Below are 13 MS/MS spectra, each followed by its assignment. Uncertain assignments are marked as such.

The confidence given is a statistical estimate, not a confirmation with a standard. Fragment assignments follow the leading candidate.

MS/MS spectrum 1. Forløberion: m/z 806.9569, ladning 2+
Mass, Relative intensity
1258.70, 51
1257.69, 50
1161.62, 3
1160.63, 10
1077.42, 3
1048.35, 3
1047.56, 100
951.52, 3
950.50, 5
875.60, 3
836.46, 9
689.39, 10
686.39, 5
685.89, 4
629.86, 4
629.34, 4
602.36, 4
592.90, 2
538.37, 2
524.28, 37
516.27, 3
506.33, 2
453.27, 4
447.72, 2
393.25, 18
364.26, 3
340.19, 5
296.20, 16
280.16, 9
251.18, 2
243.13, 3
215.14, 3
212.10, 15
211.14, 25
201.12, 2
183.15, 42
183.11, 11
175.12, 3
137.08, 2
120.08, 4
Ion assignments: 175.12 y1+ | 602.36 y5+ | 689.39 y6+ | 836.46 y7+ | 950.50 y8+ | 1047.56 y9+ | 524.28 y9++ | 1160.63 y10+ | 1257.69 y11+ | 629.34 y11++ | 685.89 y12++ | 243.13 b2+ | 453.27 b4+ | 215.14 a2+ | 183.11 SL-H2O internal | 183.15 LP-CO internal | 201.12 SL internal | 211.14 LP internal | 212.10 PN internal | 120.08 imm. F | 686.39 y12++ M+1 | 1258.70 y11+ M+1
Candidate sequences:
1) [Acetyl]-ISLPLPNFSSLNLR - high
Modifications: acetylation on the N-terminus | Formula: C74H121N19O21

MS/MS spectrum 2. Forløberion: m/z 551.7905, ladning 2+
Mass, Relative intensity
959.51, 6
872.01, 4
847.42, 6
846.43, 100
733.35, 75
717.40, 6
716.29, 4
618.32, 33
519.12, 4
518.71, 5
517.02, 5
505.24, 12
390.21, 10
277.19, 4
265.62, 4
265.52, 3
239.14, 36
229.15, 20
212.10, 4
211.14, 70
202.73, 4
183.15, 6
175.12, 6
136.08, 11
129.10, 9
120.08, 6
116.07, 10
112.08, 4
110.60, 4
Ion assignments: 175.12 y1+ | 390.21 y3+ | 505.24 y4+ | 618.32 y5+ | 733.35 y6+ | 846.43 y7+ | 959.51 y8+ | 239.14 b2-H2O+ | 116.07 a1+ | 229.15 a2+
Candidate sequences:
1) [Acetyl]-TLLDIDNTR - high
Modifications: acetylation on the N-terminus | Formula: C46H79N13O18

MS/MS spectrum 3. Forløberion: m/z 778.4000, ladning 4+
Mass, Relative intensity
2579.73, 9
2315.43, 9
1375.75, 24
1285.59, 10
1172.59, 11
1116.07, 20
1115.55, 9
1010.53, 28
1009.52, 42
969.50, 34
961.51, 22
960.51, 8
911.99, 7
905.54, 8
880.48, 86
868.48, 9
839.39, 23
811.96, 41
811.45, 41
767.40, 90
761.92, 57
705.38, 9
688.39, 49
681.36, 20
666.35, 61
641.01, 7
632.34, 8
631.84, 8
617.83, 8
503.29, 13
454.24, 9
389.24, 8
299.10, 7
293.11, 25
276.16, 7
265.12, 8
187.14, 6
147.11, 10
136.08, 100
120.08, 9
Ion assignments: 147.11 y1+ | 276.16 y2+ | 389.24 y3+ | 503.29 y4+ | 666.35 y5+ | 767.40 y6+ | 880.48 y7+ | 1009.52 y8+ | 1172.59 y9+ | 681.36 b6+ | 631.84 b11++ | 1375.75 b12+ | 688.39 b12++ | 761.92 b13++ | 811.45 b14++ | 868.48 b15++ | 911.99 b16++ | 969.50 b17++ | 1115.55 b19++ | 960.51 b17-H2O++ | 187.14 a2+ | 265.12 TY internal | 293.11 YE internal | 120.08 imm. F | 136.08 imm. Y | 632.34 b11++ M+1
Candidate sequences:
1) LTHTDLKPENILFVNSDYELTYNLEK as its M+1 isotope - fairly high
Modifications: none | Formula: C141H217N33O46

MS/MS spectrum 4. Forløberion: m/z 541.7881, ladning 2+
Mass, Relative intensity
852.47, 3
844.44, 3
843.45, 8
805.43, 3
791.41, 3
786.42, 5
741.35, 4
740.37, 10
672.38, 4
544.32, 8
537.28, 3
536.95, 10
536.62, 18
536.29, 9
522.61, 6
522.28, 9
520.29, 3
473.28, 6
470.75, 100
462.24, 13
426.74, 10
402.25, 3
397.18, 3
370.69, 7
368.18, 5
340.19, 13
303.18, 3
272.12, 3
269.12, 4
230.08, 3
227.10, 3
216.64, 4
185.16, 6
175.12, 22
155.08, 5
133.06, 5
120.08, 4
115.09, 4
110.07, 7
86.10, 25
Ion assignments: 175.12 y1+ | 303.18 y2+ | 402.25 y3+ | 473.28 y4+ | 544.32 y5+ | 672.38 y6+ | 786.42 y7+ | 843.45 y8+ | 470.75 y9++ | 462.24 y9-NH3++ | 115.09 a1+ | 155.08 PG internal | 269.12 PGN internal | 397.18 PGNQ internal
Candidate sequences:
1) [Carbamyl]-VPGNQAAVQR - high
Modifications: carbamylation on the N-terminus | Formula: C44H75N17O15

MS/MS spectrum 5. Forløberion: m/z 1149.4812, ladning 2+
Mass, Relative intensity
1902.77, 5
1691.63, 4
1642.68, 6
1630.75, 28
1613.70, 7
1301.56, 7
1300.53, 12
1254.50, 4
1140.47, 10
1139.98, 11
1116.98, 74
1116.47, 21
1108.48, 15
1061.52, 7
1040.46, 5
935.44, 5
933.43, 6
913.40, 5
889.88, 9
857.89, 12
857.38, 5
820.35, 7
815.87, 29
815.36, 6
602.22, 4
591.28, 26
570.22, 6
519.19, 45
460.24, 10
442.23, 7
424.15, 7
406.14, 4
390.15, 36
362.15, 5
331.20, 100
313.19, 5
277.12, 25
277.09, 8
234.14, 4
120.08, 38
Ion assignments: 234.14 y2+ | 331.20 y3+ | 460.24 y4+ | 591.28 y5+ | 820.35 y7+ | 933.43 y8+ | 1061.52 y9+ | 1630.75 y14+ | 815.87 y14++ | 313.19 y3-H2O+ | 442.23 y4-H2O+ | 1613.70 y14-NH3+ | 1139.98 p-H2O++ | 277.12 FE internal | 570.22 PNEND internal | 120.08 imm. F
Candidate sequences:
1) C[Carbamidomethyl]VFEMPNENDKLNDMEPSK as its M+1 isotope - fairly high
Modifications: carbamidomethylation on C1 | Formula: C95H149N25O35S3

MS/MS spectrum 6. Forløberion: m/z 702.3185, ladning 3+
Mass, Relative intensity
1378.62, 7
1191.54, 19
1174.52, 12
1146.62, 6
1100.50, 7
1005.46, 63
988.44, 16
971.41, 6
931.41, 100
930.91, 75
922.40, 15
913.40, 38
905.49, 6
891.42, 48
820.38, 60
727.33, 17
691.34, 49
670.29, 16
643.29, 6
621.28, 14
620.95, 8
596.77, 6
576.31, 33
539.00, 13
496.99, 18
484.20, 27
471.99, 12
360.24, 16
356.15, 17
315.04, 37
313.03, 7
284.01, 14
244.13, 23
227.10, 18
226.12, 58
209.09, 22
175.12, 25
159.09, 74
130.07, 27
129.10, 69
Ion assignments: 175.12 y1+ | 360.24 y3+ | 576.31 y5+ | 691.34 y6+ | 820.38 y7+ | 891.42 y8+ | 1005.46 y9+ | 1191.54 y10+ | 930.91 y15++ | 620.95 y15+++ | 244.13 b2+ | 727.33 b6+ | 913.40 b7+ | 988.44 y9-NH3+ | 1174.52 y10-NH3+ | 922.40 y15-NH3++ | 226.12 b2-H2O+ | 227.10 b2-NH3+ | 356.15 PEE internal | 484.20 PEEQ internal | 670.29 PEEQW internal | 159.09 imm. W | 621.28 y15+++ M+1 | 931.41 y15++ M+1
Candidate sequences:
1) DKPEEQWWNAEDSEGKR as its M+1 isotope - fairly high
Modifications: none | Formula: C90H130N26O33

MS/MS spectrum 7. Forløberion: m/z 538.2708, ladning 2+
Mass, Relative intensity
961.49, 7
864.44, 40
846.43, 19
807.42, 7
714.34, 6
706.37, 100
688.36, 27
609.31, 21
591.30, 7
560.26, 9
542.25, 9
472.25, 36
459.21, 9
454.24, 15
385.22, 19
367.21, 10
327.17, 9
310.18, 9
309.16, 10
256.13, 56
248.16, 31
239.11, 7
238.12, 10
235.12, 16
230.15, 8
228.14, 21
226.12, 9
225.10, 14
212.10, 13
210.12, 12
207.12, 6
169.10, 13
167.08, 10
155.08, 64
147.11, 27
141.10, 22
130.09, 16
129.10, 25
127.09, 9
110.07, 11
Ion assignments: 147.11 y1+ | 248.16 y2+ | 385.22 y3+ | 472.25 y4+ | 609.31 y5+ | 706.37 y6+ | 807.42 y7+ | 864.44 y8+ | 961.49 y9+ | 212.10 b2+ | 129.10 y1-H2O+ | 130.09 y1-NH3+ | 230.15 y2-H2O+ | 367.21 y3-H2O+ | 454.24 y4-H2O+ | 591.30 y5-H2O+ | 688.36 y6-H2O+ | 846.43 y8-H2O+ | 127.09 PG-CO internal | 155.08 PG internal | 207.12 PH-CO internal | 225.10 HS internal | 235.12 PH internal | 238.12 PGT-H2O internal | 239.11 HT internal | 256.13 PGT internal | 459.21 PHSH internal | 560.26 PHSHT internal | 110.07 imm. H
Candidate sequences:
1) [Carbamyl]-APGTPHSHTK - high
Modifications: carbamylation on the N-terminus | Formula: C45H70N16O15

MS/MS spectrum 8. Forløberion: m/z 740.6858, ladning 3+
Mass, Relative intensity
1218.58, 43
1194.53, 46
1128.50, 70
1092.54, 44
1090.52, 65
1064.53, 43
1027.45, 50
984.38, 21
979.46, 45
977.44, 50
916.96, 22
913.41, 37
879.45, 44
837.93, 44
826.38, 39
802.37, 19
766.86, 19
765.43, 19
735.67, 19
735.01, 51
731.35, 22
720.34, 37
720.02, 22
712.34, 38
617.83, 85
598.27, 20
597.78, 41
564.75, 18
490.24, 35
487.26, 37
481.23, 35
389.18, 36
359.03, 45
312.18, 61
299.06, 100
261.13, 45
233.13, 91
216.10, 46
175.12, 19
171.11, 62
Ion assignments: 175.12 y1+ | 312.18 y2+ | 712.34 y6+ | 826.38 y7+ | 913.41 y8+ | 1027.45 y9+ | 1128.50 y10+ | 564.75 y10++ | 487.26 b5+ | 731.35 b7+ | 979.46 b9+ | 490.24 b9++ | 1092.54 b10+ | 481.23 b9-H2O++ | 735.01 p-NH3+++
Candidate sequences:
1) SGSRVPM[Oxidation]TFITNSNGEVDHR - high
Modifications: oxidation on M7 | Formula: C91H146N30O33S

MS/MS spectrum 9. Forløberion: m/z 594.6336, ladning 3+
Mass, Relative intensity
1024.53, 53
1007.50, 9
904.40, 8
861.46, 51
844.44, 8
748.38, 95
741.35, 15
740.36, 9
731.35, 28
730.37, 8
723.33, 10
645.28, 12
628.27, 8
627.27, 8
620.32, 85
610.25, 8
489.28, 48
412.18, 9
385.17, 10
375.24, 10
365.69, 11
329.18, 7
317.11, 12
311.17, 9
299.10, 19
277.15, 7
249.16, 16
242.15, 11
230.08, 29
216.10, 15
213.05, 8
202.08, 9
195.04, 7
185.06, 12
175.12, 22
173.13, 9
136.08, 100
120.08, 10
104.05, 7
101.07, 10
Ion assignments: 175.12 y1+ | 375.24 y3+ | 489.28 y4+ | 620.32 y5+ | 748.38 y6+ | 861.46 y7+ | 1024.53 y8+ | 645.28 b6+ | 730.37 y6-H2O+ | 731.35 y6-NH3+ | 365.69 y6-H2O++ | 844.44 y7-NH3+ | 1007.50 y8-NH3+ | 627.27 b6-H2O+ | 740.36 b7-H2O+ | 741.35 b7-NH3+ | 904.40 b8-NH3+ | 202.08 NS internal | 242.15 LQ internal | 249.16 LY-CO internal | 277.15 LY internal | 101.07 imm. Q | 104.05 imm. M | 136.08 imm. Y
Candidate sequences:
1) EN[Deamidated]AKNSLYLQMNSLR - medium
2) ENAKN[Deamidated]SLYLQMNSLR - very low
These differ only in where the modification sits.

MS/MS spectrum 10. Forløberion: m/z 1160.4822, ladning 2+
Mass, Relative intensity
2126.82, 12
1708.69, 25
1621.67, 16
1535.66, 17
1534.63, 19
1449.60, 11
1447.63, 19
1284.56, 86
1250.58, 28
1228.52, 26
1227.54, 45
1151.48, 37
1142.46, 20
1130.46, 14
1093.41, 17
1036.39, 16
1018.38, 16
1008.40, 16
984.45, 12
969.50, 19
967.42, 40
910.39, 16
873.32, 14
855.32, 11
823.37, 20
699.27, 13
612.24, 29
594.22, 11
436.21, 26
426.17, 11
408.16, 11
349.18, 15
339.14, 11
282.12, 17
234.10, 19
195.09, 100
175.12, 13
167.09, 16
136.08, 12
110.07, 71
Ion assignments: 175.12 y1+ | 349.18 y3+ | 436.21 y4+ | 823.37 y8+ | 910.39 y9+ | 967.42 y10+ | 1227.54 y12+ | 1284.56 y13+ | 1447.63 y14+ | 1534.63 y15+ | 1621.67 y16+ | 1708.69 y17+ | 195.09 b2+ | 282.12 b3+ | 339.14 b4+ | 426.17 b5+ | 612.24 b7+ | 699.27 b8+ | 873.32 b10+ | 1036.39 b11+ | 1093.41 b12+ | 408.16 b5-H2O+ | 594.22 b7-H2O+ | 855.32 b10-H2O+ | 1018.38 b11-H2O+ | 167.09 a2+ | 1008.40 a11+ | 1151.48 p-H2O++ | 110.07 imm. H | 136.08 imm. Y
Candidate sequences:
1) HGSGSGQ[Deamidated]SSSYGPYGSGSGWSSSR - high
Modifications: deamidation on Q7 | Formula: C95H134N30O39

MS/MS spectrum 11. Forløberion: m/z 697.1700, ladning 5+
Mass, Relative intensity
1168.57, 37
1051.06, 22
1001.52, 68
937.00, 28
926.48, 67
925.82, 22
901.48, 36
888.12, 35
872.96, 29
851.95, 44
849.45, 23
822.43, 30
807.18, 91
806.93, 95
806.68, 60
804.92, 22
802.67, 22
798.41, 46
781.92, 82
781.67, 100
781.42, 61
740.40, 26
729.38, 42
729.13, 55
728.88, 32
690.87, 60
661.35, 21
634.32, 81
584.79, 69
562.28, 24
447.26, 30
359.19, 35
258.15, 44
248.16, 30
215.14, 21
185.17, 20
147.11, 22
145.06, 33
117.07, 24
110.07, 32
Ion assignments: 147.11 y1+ | 248.16 y2+ | 447.26 y4+ | 562.28 y5+ | 661.35 y6+ | 798.41 y7+ | 926.48 y9+ | 1168.57 y11+ | 584.79 y11++ | 634.32 y12++ | 690.87 y13++ | 740.40 y14++ | 804.92 y15++ | 888.12 y25+++ | 925.82 y26+++ | 145.06 b2+ | 258.15 b3+ | 359.19 b4+ | 851.95 b16++ | 901.48 b17++ | 937.00 b18++ | 1001.52 b19++ | 1051.06 b20++ | 117.07 a2+ | 215.14 LT internal | 110.07 imm. H
Candidate sequences:
1) SGLTPLHLAAQEDRVNVAEVLVNQGAHVDAQTK as its M+1 isotope - fairly high
Modifications: none | Formula: C149H246N46O50

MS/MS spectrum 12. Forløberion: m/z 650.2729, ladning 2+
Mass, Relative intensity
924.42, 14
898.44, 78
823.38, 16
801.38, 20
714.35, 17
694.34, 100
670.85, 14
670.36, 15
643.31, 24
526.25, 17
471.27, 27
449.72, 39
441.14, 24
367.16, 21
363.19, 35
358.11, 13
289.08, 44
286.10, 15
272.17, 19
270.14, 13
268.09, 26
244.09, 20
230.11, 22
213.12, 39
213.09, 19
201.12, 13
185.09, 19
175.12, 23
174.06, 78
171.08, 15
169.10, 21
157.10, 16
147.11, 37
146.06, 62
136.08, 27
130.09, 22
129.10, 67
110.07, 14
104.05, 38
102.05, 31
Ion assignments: 147.11 y1+ | 363.19 y3+ | 526.25 y4+ | 694.34 y6+ | 823.38 y7+ | 924.42 y8+ | 174.06 b1+ | 289.08 b2+ | 129.10 y1-H2O+ | 130.09 y1-NH3+ | 358.11 b3-H2O+ | 146.06 a1+ | 169.10 PA internal | 102.05 imm. E | 104.05 imm. M | 136.08 imm. Y
Candidate sequences:
1) [Acetyl]-MDSTEPAYSEK - high
Modifications: acetylation on the N-terminus | Formula: C54H82N12O23S

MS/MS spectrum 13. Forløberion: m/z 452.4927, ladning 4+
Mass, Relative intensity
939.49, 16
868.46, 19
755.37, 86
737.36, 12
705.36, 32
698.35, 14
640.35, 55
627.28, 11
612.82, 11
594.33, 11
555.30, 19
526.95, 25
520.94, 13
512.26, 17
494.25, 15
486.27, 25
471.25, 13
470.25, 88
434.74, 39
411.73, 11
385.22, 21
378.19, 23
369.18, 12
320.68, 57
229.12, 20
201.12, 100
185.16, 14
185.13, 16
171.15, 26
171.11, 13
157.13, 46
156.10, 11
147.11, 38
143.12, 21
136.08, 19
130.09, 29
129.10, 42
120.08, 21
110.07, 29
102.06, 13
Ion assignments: 147.11 y1+ | 640.35 y5+ | 320.68 y5++ | 555.30 y10++ | 612.82 y11++ | 526.95 y14+++ | 229.12 b2+ | 385.22 b3+ | 486.27 b4+ | 698.35 b6+ | 755.37 b7+ | 378.19 b7++ | 868.46 b8+ | 434.74 b8++ | 939.49 b9+ | 470.25 b9++ | 129.10 y1-H2O+ | 130.09 y1-NH3+ | 737.36 b7-H2O+ | 369.18 b7-H2O++ | 201.12 a2+ | 143.12 GL-CO internal | 157.13 LA-CO internal | 171.11 GL internal | 185.13 LA internal | 494.25 HRAE internal | 102.06 imm. E | 110.07 imm. H
Candidate sequences:
1) DIRTPN[Deamidated]GLAIDHRAEK - high
Modifications: deamidation on N6 | Formula: C76H127N25O26

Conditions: Sample species: Homo sapiens. Digestion enzyme: trypsin. Fragment ions were generated by HCD.